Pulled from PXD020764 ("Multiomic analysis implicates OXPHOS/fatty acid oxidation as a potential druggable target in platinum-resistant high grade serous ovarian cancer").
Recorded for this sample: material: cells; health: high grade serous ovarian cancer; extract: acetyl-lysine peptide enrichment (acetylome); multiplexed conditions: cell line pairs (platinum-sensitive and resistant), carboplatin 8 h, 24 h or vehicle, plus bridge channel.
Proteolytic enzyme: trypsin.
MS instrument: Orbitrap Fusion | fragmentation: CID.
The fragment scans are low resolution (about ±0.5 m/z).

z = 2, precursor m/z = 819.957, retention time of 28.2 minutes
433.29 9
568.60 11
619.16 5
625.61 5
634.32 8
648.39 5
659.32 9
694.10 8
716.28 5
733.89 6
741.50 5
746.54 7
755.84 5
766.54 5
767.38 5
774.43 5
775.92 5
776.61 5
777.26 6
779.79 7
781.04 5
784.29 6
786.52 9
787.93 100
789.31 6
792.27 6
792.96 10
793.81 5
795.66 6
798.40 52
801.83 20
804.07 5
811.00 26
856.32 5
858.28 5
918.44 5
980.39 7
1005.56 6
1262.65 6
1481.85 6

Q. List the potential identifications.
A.
#1 [TMT6plex]-FSK[Acetyl]SATSPEGK[TMT6plex] 99%

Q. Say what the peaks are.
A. {"433.29": "y2", "659.32": "y4", "746.54": "y5", "918.44": "y7", "1005.56": "y8", "1262.65": "y10", "634.32": "b3", "792.27": "b5", "980.39": "b7", "774.43": "b5-H2O", "811.00": "prec-H2O++"}

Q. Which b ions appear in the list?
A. b3, b5 and b7.

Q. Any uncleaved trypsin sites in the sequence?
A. None.